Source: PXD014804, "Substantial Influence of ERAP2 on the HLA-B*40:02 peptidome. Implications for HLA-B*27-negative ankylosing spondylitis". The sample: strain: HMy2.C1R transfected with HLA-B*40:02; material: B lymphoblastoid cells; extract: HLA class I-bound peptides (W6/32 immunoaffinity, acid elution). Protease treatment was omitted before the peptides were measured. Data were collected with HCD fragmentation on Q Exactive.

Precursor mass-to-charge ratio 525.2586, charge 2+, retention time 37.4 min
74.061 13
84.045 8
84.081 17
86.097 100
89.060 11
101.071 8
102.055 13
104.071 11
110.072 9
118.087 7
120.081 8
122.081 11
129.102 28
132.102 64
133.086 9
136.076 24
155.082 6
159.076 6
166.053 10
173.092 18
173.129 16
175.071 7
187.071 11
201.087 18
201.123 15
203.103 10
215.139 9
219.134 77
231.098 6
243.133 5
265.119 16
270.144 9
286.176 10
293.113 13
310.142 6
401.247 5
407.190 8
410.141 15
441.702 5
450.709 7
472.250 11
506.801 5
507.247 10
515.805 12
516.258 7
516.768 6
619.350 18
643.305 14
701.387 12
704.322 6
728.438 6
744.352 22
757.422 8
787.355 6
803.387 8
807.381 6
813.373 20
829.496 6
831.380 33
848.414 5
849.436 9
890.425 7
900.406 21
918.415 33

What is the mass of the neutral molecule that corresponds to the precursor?
A neutral mass of 1048.503 Da follows from (m/z − 1.00728) × 2.

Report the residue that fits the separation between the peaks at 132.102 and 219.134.
The peaks are 87.032 apart, matching serine (S) with residue mass 87.032.

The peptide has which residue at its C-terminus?
Leucine or isoleucine, L/I.

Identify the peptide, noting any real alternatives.
LEREDTSSL 99%

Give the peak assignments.
132.102 y1; 219.134 y2; 807.381 y7; 243.133 b2; 643.305 b5; 744.352 b6; 831.380 b7; 918.415 b8; 201.123 y2-H2O; 813.373 b7-H2O; 407.190 b7-H2O++; 900.406 b8-H2O; 450.709 b8-H2O++; 215.139 a2; 803.387 a7; 890.425 a8; 516.258 prec-H2O++; 175.071 int SS; 74.061 imm. T; 84.045 imm. E-H2O; 86.097 imm. L/I; 102.055 imm. E